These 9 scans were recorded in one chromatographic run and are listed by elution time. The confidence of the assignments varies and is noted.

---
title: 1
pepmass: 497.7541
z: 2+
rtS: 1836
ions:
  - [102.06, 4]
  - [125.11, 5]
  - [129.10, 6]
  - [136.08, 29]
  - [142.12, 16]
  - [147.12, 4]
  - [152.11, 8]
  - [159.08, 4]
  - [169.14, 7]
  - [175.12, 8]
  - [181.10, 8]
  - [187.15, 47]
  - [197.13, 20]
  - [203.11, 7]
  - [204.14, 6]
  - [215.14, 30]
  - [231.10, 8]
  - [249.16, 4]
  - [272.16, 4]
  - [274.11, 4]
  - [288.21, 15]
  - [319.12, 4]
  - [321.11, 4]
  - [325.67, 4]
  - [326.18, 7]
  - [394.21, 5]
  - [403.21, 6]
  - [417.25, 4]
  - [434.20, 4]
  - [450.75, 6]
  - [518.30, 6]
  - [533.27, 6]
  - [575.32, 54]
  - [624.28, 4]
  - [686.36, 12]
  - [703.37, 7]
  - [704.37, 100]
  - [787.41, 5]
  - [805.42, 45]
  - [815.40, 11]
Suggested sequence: YQAEDLAGK 0.30
Peak annotations: 136.08 = immonium Y, 703.37 = y7, 204.14 = y2, 147.12 = y1

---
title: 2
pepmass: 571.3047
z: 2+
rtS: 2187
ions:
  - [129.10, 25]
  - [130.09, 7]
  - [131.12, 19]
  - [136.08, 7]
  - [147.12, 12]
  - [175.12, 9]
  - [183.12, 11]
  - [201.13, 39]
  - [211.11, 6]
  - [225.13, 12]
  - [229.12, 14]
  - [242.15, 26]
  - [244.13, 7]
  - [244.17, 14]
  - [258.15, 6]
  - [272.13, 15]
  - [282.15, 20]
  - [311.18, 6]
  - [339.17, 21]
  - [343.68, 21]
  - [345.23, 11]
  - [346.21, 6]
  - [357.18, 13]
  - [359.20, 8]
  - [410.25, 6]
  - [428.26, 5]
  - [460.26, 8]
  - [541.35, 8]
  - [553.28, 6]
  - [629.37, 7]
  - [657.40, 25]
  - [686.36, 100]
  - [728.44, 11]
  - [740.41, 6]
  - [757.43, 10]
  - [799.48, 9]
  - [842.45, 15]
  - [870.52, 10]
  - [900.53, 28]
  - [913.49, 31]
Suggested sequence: EVAGVPEDVAR 0.99
From protein: Large ribosomal subunit protein uL16 (rplP, A0A1D2KCY3)
Organism: Brochothrix thermosphacta
Peak annotations: 686.36 = y6, 201.13 = a2, 913.49 = y9, 339.17 = b4-H2O, 343.68 = y6 2+, 282.15 = b3-H2O, 842.45 = y8, 229.12 = b2, 357.18 = b4, 345.23 = y3, 175.12 = y1, 460.26 = y4, 211.11 = b2-H2O

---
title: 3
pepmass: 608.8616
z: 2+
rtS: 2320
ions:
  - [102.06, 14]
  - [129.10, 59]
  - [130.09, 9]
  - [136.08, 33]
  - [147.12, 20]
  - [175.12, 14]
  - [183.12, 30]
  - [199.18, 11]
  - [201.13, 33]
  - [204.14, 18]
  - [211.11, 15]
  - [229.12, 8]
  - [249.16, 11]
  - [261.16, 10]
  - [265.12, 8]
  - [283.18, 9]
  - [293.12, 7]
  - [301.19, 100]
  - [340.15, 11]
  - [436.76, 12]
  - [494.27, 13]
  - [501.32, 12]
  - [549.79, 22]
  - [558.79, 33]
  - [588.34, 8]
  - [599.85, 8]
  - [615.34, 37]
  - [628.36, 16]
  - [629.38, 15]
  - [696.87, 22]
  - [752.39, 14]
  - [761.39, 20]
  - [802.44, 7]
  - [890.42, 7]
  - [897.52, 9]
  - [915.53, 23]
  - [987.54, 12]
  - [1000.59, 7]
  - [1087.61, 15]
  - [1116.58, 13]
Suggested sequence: KSGLEISSLPGK as its M+1 isotope 0.99
From protein: DNA gyrase subunit B (gyrB, A0A1D2L125)
Organism: Brochothrix thermosphacta
Peak annotations: 301.19 = y3, 129.10 = y1-H2O, 915.53 = b9, 147.12 = y1, 204.14 = y2, 1087.61 = y11, 102.06 = immonium E, 130.09 = y1-NH3, 283.18 = y3-H2O, 897.52 = b9-H2O, 599.85 = prec-NH3 2+, 588.34 = y6, 802.44 = b8, 1000.59 = y10

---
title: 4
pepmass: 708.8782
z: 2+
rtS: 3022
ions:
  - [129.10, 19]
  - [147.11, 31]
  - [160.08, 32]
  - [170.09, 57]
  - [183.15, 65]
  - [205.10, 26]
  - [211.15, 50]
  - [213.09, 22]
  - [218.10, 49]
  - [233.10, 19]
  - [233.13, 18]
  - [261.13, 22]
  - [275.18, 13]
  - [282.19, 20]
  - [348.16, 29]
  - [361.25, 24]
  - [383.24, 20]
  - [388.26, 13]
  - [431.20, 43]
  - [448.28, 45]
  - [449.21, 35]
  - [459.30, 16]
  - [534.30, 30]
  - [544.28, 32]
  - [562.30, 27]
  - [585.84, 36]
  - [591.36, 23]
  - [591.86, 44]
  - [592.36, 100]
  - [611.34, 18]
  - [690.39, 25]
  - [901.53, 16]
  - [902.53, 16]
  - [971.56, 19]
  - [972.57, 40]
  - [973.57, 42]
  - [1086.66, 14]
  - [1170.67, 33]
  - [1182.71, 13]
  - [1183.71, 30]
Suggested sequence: unassigned

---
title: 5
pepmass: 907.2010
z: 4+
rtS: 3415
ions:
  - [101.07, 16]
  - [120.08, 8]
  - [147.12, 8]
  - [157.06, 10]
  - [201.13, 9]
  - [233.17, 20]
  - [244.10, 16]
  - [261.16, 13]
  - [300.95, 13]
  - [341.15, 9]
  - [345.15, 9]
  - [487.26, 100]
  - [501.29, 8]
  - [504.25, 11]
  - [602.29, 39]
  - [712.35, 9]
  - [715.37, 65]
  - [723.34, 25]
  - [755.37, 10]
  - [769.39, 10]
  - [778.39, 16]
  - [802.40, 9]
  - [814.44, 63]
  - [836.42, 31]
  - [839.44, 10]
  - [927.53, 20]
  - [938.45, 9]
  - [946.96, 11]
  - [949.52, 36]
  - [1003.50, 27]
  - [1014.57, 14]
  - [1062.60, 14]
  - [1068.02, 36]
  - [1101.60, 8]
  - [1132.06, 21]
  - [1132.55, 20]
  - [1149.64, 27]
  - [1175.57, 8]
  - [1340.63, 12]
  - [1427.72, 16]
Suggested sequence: MATDQLHSLSDNELHSLLEQSSSSSLVIDPQDK as its M+1 isotope 0.85
From protein: DUF2785 domain-containing protein (CNY62_05780, A0A291BXL7)
Organism: Brochothrix thermosphacta
Peak annotations: 487.26 = y4, 715.37 = y6, 814.44 = y7, 602.29 = y5, 1068.02 = b19 2+, 1003.50 = b18 2+, 1132.06 = b20 2+, 927.53 = y8, 244.10 = internal-DQ, 101.07 = immonium Q, 1014.57 = y9, 1340.63 = b25-H2O 2+, 946.96 = b17 2+, 712.35 = b19 3+, 345.15 = internal-TDQ, 341.15 = internal-DPQ, 201.13 = internal-SL, 938.45 = b17-NH3 2+, 147.12 = y1, 1175.57 = b21 2+, 1101.60 = y10

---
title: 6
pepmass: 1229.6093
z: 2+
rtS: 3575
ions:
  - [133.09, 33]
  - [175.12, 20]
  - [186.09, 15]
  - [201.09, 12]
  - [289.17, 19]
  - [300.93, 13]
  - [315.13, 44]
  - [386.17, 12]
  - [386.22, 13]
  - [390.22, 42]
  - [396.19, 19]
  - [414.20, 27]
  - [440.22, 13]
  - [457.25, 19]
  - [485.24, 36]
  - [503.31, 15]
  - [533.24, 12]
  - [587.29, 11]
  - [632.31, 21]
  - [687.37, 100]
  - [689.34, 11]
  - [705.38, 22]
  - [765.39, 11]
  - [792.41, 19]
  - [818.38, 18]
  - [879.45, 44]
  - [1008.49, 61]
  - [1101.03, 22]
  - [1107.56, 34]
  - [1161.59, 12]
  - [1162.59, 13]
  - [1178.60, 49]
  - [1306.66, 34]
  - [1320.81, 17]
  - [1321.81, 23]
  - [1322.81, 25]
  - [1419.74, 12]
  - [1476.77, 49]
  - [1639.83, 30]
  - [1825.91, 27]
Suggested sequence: NMGVEDNTVELDYVLGDTVM(+15.99)VK as its M+1 isotope 0.55
Peak annotations: 765.39 = y7

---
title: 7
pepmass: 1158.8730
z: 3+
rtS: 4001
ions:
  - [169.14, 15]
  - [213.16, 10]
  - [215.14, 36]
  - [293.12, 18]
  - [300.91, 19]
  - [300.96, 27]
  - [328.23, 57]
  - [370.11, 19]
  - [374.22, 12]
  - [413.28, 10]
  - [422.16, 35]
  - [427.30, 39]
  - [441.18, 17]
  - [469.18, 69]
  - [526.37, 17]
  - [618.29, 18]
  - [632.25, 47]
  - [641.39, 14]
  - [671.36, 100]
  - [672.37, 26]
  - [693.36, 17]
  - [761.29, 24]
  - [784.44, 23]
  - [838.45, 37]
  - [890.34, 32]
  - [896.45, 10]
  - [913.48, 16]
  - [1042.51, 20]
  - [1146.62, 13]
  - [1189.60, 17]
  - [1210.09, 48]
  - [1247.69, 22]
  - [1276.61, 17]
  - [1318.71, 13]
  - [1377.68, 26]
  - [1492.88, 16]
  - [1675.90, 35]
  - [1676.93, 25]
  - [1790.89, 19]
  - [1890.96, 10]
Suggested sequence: C(+57.02)EPVYEEM(+15.99)PGWSEDITGVTSFEELPEAAQR as its M+2 isotope 0.90
From protein: Adenylosuccinate synthetase (purA, A0A1D2LGJ9)
Organism: Brochothrix thermosphacta
Peak annotations: 671.36 = y6, 1210.09 = y22 2+, 422.16 = internal-YEE, 1377.68 = y12, 784.44 = y7, 618.29 = internal-PVYEE, 1189.60 = y10, 1276.61 = y11, 913.48 = y8, 374.22 = y3, 896.45 = y8-NH3

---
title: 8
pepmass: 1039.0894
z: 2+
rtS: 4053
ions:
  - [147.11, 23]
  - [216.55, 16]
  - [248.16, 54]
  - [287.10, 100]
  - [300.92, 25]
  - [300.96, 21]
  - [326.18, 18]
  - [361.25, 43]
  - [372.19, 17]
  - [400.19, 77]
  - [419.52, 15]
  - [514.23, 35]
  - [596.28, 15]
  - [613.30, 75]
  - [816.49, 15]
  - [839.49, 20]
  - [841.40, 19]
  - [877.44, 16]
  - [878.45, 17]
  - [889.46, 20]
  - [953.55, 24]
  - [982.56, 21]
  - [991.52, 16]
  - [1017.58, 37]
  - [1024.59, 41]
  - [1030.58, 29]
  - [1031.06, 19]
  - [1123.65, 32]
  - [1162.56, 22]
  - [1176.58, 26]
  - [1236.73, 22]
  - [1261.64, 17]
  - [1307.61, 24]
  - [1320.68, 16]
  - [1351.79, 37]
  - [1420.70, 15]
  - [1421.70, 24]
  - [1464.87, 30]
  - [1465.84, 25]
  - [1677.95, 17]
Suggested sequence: (+43.01)-ADGINVLDIVAHDNLIITK 0.90
From protein: Large ribosomal subunit protein uL4 (rplD, A0A1D2KCZ3)
Organism: Brochothrix thermosphacta
Peak annotations: 287.10 = b3, 400.19 = b4, 613.30 = b6, 248.16 = y2, 361.25 = y3, 1024.59 = y9, 1351.79 = y12, 514.23 = b5, 1123.65 = y10, 1464.87 = y13, 1030.58 = prec-NH3 2+, 953.55 = y8, 147.11 = y1, 1236.73 = y11, 839.49 = y15 2+, 841.40 = b8, 1261.64 = b12, 372.19 = a4, 1677.95 = y15, 596.28 = b6-NH3, 816.49 = y7

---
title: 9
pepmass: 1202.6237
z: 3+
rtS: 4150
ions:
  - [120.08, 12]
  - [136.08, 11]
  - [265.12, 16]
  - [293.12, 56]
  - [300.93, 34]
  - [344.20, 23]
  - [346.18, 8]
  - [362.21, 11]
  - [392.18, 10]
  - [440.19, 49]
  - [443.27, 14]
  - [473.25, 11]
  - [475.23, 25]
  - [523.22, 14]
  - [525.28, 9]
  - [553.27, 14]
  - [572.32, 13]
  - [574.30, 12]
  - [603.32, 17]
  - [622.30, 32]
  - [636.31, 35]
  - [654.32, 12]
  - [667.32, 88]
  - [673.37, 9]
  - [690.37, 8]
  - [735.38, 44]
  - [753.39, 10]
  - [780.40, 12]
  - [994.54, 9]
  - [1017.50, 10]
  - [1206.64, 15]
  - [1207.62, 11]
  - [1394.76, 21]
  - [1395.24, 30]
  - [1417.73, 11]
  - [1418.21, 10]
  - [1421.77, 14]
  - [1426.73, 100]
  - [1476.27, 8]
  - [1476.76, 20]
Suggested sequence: YEFLTVPTFIDVASGEVLSDSKPDTIIPFM(+15.99)EK as its M+1 isotope 0.90
From protein: Glutaredoxin (BTBSAS_140013, A0A1D2K7X3)
Organism: Brochothrix thermosphacta
Peak annotations: 1426.73 = y26 2+, 667.32 = y5, 293.12 = b2, 440.19 = b3, 735.38 = b6-H2O, 636.31 = b5-H2O, 344.20 = internal-FLT-H2O, 1476.76 = y27 2+ isotope, 603.32 = y5-CH4SO, 265.12 = a2, 1206.64 = y10, 1421.77 = y12, 553.27 = b4, 574.30 = internal-PTFID, 780.40 = y6, 120.08 = immonium F, 654.32 = b5, 1417.73 = y26-H2O 2+, 136.08 = immonium Y, 362.21 = internal-FLT, 753.39 = b6, 1418.21 = y26-NH3 2+, 525.28 = a4, 994.54 = y8, 673.37 = internal-PTFIDV, 1476.27 = y27 2+, 346.18 = internal-PTF

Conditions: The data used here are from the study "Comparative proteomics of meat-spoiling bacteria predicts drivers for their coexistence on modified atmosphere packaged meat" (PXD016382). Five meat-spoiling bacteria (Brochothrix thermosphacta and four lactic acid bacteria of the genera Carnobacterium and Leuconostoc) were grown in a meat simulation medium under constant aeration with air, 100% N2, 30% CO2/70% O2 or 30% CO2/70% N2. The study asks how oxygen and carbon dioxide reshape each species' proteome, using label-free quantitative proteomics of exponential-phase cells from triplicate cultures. Recorded for this sample: material: bacterial cells; medium: meat simulation medium; time: exponential growth phase. Cleaved with trypsin. The spectra come from Q Exactive HF-X, and fragmentation was by HCD.